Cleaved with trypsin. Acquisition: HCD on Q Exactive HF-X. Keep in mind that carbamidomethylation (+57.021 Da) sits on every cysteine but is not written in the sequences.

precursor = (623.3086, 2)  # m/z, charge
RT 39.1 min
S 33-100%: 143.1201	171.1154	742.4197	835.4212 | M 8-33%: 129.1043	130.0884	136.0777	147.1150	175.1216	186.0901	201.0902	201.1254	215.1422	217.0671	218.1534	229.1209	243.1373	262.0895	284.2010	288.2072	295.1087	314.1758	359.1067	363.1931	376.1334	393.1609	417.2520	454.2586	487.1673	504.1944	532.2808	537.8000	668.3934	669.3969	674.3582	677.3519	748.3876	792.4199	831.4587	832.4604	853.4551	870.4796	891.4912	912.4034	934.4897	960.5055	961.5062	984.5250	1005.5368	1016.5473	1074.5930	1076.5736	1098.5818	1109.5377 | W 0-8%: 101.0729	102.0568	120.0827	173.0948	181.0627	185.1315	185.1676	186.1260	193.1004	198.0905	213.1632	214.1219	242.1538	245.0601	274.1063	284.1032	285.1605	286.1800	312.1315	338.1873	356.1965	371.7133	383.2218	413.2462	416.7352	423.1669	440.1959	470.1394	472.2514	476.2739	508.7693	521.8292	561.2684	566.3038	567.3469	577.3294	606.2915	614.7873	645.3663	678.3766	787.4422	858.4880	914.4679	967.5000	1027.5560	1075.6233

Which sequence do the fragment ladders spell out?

The 2+ precursor ion, m/z 623.3086, has neutral mass 1244.603 Da.

For the y series, read from the C-terminus and start from water plus a proton (19.018):
y1 175.1216: +156.1038 = R
y2 288.2072: +113.0856 = L/I
y3 417.2520: +129.0448 = E
y4 532.2808: +115.0288 = D
y5 645.3663: +113.0855 = L/I
y6 742.4197: +97.0534 = P
y7 870.4796: +128.0599 = Q
y8 984.5250: +114.0454 = N
What is left from the last y ion to MH+: 261.08 = a gap that fits C(+57.02) + T, or M(+15.99) + N (order open)

b ladder from the N-terminus, baseline proton = 1.007:
b2 262.0895: +261.0822 = a gap that fits C(+57.02) + T, or M(+15.99) + N (order open)
b3 376.1334: +114.0439 = N
b4 504.1944: +128.0610 = Q

From these steps alone: [gap 261.0822]NQPLDELR. L stands for leucine or isoleucine, which have the same mass.

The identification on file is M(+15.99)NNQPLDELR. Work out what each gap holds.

The gap of 261.0822 is M(+15.99)N, calculated 261.078.
Peptide mass: 1244.582 Da (calculated).

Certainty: 99%
Ion assignments: y_1 +R = 175.1216 | y_2 +L = 288.2072 | y_3 +E = 417.2520 | y_4 +D = 532.2808 | y_5 +L = 645.3663 | y_6 +P = 742.4197 | y_6^2 = 371.7133 | y_7 +Q = 870.4796 | y_8 +N = 984.5250 | b_2 +M(+15.99)N = 262.0895 | b_3 +N = 376.1334 | b_4 +Q = 504.1944 | y_7-NH3 = 853.4551 | y_8-NH3 = 967.5000 | b_2-CH4SO = 198.0905 | b_2-NH3 = 245.0601 | b_3-NH3 = 359.1067 | b_4-CH4SO = 440.1959 | b_4-NH3 = 487.1673 | imm(Q) = 101.0729 | imm(E) = 102.0568
Further peaks fit a co-eluting peptide: AVANVNTTISEK, 2+, precursor 623.85. Ions: y_1 = 147.1150 | b_2 = 171.1154 | b_3 = 242.1538 | b_4 = 356.1965 | y_3 = 363.1931 | y_5 = 577.3294 | y_6 = 678.3766 | y_7 = 792.4199 | y_8 = 891.4912 | y_9 = 1005.5368 | y_10 = 1076.5736